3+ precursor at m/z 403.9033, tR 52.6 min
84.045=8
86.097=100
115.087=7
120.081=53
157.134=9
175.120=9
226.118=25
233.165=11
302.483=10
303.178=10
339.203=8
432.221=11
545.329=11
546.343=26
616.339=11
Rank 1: IAPQLAALEQR (prob. 90%)
Theoretical neutral mass: 1208.6877 Da; Error: +0.3 ppm; Matched intensity: 62%; Cleavages seen: 4 of 10; Order taken from the database: I1-A6, A7-L8
Fragment annotation: y1 (175.120), y2 (303.178), y3 (432.221), y5 (616.339), a2 (157.134), int. PQ (226.118), int. PQL (339.203), imm E-H2O (84.045), imm L/I (86.097)

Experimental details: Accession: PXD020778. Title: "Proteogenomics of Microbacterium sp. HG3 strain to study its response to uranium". Sample organism: Microbacterium sp. The sample: strain: HG3. The digestion used trypsin. Note that the instrument was Q Exactive HF.